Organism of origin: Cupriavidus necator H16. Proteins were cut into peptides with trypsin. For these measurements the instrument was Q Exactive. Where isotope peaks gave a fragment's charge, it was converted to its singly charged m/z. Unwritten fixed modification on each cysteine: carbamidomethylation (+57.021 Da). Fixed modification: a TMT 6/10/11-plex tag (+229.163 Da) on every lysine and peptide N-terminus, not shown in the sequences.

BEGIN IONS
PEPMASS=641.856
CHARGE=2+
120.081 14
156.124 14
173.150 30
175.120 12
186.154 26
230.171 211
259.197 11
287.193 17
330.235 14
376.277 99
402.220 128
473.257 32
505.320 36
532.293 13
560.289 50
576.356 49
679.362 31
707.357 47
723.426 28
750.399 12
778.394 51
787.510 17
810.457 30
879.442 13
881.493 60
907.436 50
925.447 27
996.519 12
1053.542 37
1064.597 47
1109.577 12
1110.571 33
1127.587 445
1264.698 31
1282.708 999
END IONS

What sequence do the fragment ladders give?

The precursor has m/z 641.856 and charge 2+, which gives a neutral mass of 1281.697 Da.

y ladder, read from the C-terminal end, beginning with water plus a proton (19.018):
y1 376.277: +357.259 = K(+229.16)
y2 505.320: +129.043 = E
y3 576.356: +71.036 = A
y4 723.426: +147.070 = F
y5 810.457: +87.031 = S
y6 881.493: +71.036 = A
y7 996.519: +115.026 = D
From the last y ion up to MH+: 286.19 = G with the terminal +229.16

Take a proton (1.007) as the start and read the b series from the N-terminus:
b1 287.193: +286.186 = G with the terminal +229.16
b2 402.220: +115.027 = D
b3 473.257: +71.037 = A
b4 560.289: +87.032 = S
b5 707.357: +147.068 = F
b6 778.394: +71.037 = A
b7 907.436: +129.042 = E
From: last b ion; to: whole peptide (MH+ - H2O); difference: 357.26 = K(+229.16)

Peptide match GDASFAEK; calc. mass 1281.697 Da.

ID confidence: 99%
Ions assigned:
* 376.277 = y1 +K
* 505.320 = y2 +E
* 576.356 = y3 +A
* 723.426 = y4 +F
* 810.457 = y5 +S
* 881.493 = y6 +A
* 996.519 = y7 +D
* 287.193 = b1 +G
* 402.220 = b2 +D
* 473.257 = b3 +A
* 560.289 = b4 +S
* 707.357 = b5 +F
* 778.394 = b6 +A
* 907.436 = b7 +E
* 259.197 = a1
* 532.293 = a4
* 679.362 = a5
* 750.399 = a6
* 879.442 = a7
* 1282.708 = p
* 120.081 = immonium F
* 230.171 = intact tag